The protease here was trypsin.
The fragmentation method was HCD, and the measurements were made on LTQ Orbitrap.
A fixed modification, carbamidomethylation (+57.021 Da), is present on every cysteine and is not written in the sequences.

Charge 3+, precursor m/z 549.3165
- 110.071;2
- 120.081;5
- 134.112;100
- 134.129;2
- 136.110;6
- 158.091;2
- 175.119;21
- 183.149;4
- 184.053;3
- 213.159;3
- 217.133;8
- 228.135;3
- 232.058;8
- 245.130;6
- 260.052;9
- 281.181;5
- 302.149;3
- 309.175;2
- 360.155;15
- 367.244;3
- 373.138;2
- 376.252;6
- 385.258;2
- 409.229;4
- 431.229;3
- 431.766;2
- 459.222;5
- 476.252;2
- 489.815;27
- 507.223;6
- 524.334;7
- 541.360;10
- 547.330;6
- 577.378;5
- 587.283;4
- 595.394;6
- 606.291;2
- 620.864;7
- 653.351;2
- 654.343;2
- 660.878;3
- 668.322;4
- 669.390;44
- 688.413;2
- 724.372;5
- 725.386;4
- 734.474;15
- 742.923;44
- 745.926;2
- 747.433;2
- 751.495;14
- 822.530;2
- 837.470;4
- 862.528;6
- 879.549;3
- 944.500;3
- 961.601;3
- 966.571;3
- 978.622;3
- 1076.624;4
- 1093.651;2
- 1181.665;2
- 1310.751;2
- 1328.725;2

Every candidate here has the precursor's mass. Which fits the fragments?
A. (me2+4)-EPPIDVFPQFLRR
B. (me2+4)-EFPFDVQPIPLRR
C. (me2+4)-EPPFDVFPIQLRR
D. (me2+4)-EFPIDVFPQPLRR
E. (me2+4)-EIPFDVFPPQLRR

Candidate B. b and y ions matched in the spectrum: 2 for A, 14 for B, 2 for C, 6 for D and 2 for E.

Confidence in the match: strong, 90%
Annotation: 175.119 -> y1 | 541.360 -> y4 | 751.495 -> y6 | 376.252 -> y6²⁺ | 879.549 -> y7 | 978.622 -> y8 | 489.815 -> y8²⁺ | 1093.651 -> y9 | 547.330 -> y9²⁺ | 620.864 -> y10²⁺ | 669.390 -> y11²⁺ | 742.923 -> y12²⁺ | 309.175 -> b2 | 668.322 -> b5 | 158.091 -> y1-NH3 | 524.334 -> y4-NH3 | 734.474 -> y6-NH3 | 862.528 -> y7-NH3 | 431.766 -> y7-NH3²⁺ | 961.601 -> y8-NH3 | 1076.624 -> y9-NH3 | 660.878 -> y11-NH3²⁺ | 134.112 -> a1 | 281.181 -> a2 | 217.133 -> internal FP-CO | 228.135 -> internal VQ | 245.130 -> internal FP | 360.155 -> internal PFD | 367.244 -> internal PLR | 459.222 -> internal PFDV | 507.223 -> internal FPFD | 587.283 -> internal PFDVQ | 120.081 -> F immonium